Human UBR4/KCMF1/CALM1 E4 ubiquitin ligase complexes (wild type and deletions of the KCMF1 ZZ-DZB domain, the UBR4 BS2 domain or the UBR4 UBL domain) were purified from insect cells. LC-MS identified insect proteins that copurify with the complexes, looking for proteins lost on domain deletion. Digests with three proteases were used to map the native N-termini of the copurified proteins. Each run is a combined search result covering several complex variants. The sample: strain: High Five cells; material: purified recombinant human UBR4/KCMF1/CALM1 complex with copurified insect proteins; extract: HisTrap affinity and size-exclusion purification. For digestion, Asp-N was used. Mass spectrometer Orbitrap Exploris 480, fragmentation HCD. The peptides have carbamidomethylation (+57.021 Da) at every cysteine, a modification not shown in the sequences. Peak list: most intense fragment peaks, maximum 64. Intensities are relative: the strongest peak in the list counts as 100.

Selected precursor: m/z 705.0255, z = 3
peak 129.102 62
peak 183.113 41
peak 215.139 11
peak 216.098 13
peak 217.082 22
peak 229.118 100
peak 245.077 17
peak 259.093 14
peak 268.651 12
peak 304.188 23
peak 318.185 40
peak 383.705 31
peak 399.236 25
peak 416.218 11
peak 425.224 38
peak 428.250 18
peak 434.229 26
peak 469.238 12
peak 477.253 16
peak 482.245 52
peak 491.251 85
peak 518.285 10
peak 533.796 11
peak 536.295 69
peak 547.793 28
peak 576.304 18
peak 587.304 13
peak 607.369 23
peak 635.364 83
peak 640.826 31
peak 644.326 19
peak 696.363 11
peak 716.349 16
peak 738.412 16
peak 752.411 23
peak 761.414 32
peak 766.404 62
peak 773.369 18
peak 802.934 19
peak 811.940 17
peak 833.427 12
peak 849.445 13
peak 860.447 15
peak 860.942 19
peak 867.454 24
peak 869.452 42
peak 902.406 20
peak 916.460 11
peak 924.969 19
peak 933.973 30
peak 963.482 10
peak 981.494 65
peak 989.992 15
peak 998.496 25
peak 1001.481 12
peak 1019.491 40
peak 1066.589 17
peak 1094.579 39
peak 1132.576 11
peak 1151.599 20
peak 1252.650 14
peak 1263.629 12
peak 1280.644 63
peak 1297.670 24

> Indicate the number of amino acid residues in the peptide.
18 residues in total.

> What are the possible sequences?
#1 ELRHVMTNLGEKLTDEEV | almost certain, 99%

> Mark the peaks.
m/z 229.118: y(2)-H2O
m/z 491.251: b(8)²⁺
m/z 635.364: b(5)
m/z 536.295: b(4)
m/z 981.494: b(8)
m/z 1280.644: b(11)
m/z 766.404: b(6)
m/z 482.245: b(8)-H2O²⁺
m/z 869.452: b(15)²⁺
m/z 318.185: b(5)²⁺
m/z 1019.491: y(9)
m/z 1094.579: b(9)
m/z 425.224: b(7)-H2O²⁺
m/z 761.414: b(13)²⁺
m/z 383.705: b(6)²⁺
m/z 640.826: b(11)²⁺
m/z 933.973: b(16)²⁺
m/z 547.793: b(9)²⁺
m/z 434.229: b(7)²⁺
m/z 998.496: b(17)²⁺
m/z 399.236: b(3)
m/z 867.454: b(7)
m/z 607.369: a(5)
m/z 752.411: b(13)-H2O²⁺
m/z 217.082: int(TD)
m/z 1151.599: b(10)
m/z 924.969: b(16)-H2O²⁺
m/z 802.934: b(14)-H2O²⁺
m/z 860.942: b(15)-NH3²⁺
m/z 576.304: b(10)²⁺
m/z 428.250: int(LGEK)
m/z 811.940: b(14)²⁺
m/z 1066.589: a(9)
m/z 245.077: int(DE)
m/z 738.412: a(6)
m/z 860.447: b(15)-H2O²⁺
m/z 1252.650: a(11)
m/z 259.093: int(EE)
m/z 216.098: int(TN)
m/z 849.445: b(7)-H2O
m/z 1001.481: y(9)-H2O
m/z 833.427: y(7)
m/z 268.651: b(4)²⁺
m/z 215.139: a(2)
m/z 696.363: b(12)-NH3²⁺
m/z 1132.576: y(10)
m/z 963.482: b(8)-H2O
m/z 518.285: b(4)-H2O

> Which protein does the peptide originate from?
Calmodulin isoform X1 (LOC113505800, A0A7E5WVW2), residues 109 to 126.